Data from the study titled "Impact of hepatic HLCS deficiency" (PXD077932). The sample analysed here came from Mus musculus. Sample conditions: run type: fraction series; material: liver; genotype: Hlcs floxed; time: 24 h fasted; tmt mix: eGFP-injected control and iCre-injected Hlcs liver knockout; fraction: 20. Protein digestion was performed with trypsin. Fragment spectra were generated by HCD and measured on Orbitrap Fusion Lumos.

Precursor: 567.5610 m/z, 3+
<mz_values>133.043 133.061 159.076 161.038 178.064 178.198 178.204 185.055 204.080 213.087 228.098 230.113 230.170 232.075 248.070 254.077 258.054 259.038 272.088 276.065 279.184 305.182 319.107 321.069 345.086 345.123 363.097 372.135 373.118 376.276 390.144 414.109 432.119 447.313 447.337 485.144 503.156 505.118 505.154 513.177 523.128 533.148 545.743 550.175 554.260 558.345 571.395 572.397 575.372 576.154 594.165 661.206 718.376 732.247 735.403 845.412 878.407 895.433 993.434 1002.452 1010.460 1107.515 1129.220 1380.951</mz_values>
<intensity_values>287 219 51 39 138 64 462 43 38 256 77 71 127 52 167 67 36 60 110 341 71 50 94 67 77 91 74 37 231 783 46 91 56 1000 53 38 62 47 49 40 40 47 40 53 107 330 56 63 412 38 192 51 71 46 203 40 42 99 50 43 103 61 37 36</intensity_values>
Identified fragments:
376.276 y1+
447.313 y2+
575.372 y3+
735.403 y4+
895.433 y5+
1010.460 y6+
1107.515 y7+
554.260 y7++
276.065 b2+
363.097 b3+
523.128 b4+
594.165 b5+
558.345 y3-NH3+
718.376 y4-NH3+
878.407 y5-NH3+
993.434 y6-NH3+
545.743 y7-NH3++
258.054 b2-H2O+
345.086 b3-H2O+
505.118 b4-H2O+
576.154 b5-H2O+
248.070 a2+
204.080 C[Carbamidomethyl]A-CO internal
213.087 PD internal
232.075 C[Carbamidomethyl]A internal
319.107 SC[Carbamidomethyl]A internal
321.069 C[Carbamidomethyl]C[Carbamidomethyl] internal
373.118 PDC[Carbamidomethyl] internal
533.148 PDC[Carbamidomethyl]C[Carbamidomethyl] internal
661.206 PDC[Carbamidomethyl]C[Carbamidomethyl]Q internal
732.247 PDC[Carbamidomethyl]C[Carbamidomethyl]QA internal
133.043 imm(C(cam))
230.170 cleaved tag
ID: DC[Carbamidomethyl]SC[Carbamidomethyl]APDC[Carbamidomethyl]C[Carbamidomethyl]QAK[TMT6plex] 0.99
Calculated mass: 1699.6625 Da
Precursor mass error: -0.8 ppm
From protein: Alanine--glyoxylate aminotransferase 2, mitochondrial (Agxt2, Q3UEG6)
Residues: 250-261
Residues whose order the peaks leave open: D1-C2